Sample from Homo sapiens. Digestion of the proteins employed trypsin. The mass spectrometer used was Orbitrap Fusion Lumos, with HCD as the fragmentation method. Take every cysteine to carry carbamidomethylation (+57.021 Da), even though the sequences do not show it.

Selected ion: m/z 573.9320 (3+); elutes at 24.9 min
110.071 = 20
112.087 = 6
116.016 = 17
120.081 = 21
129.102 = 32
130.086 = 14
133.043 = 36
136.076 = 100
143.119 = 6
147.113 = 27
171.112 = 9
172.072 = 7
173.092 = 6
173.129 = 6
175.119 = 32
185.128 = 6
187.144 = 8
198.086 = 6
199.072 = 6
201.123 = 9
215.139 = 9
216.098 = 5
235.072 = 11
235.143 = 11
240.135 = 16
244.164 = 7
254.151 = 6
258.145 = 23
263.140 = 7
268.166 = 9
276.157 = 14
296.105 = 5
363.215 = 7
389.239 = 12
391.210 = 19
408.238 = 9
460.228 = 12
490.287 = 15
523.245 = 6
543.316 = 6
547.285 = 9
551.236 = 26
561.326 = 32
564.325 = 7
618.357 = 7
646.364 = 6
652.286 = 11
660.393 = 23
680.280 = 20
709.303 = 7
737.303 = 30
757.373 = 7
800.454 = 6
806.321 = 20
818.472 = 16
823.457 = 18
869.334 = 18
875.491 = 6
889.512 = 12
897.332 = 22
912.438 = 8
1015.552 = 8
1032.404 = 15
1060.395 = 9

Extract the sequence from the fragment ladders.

The precursor sits at m/z 573.9320 with charge 3+, so the neutral mass is 1718.774 Da.

y ladder, read from the C-terminal end, beginning with water plus a proton (19.018):
y1 147.113: +128.095 = K
y2 276.157: +129.044 = E
y3 389.239: +113.082 = L/I
y4 490.287: +101.048 = T
y5 561.326: +71.039 = A
y6 660.393: +99.067 = V
y7 823.457: +163.064 = Y
Gap between the last y ion and the whole peptide (MH+): 896.32 = a gap that this step does not resolve

The b series is read from the N-terminus and starts from a proton (1.007):
b? 391.210: +390.203 = a gap that this step does not resolve
b? 551.236: +160.026 = C(+57.02)
b? 680.280: +129.044 = E
b? 737.303: +57.023 = G
b? 897.332: +160.029 = C(+57.02)
b? 1060.395: +163.063 = Y

What the steps support is <390.203>CEGCYVATLEK; they leave the rest open. Each L may be isoleucine.

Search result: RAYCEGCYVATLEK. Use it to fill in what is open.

390.203 = RAY (calculated 390.202)
The peptide's calculated mass is 1718.776 Da.

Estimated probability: 99%
Fragment annotation:
imm R-NH3 112.09
y1-H2O 129.10
y1-NH3 130.09
imm C(cam) 133.04
imm Y 136.08
int VA-CO 143.12
y1 147.11
int VA 171.11
int AT 173.09
int TL-CO 187.14
int TL 215.14
int YV-CO 235.14
y2-H2O 258.15
int YV 263.14
y2 276.16
a3 363.22
y3 389.24
b3 391.21
y4 490.29
a4 523.25
y5-H2O 543.32
b4 551.24
y5 561.33
a5 652.29
y6 660.39
b5 680.28
b6 737.30
y7 823.46
a7 869.33
b7 897.33
a8 1032.40
b8 1060.40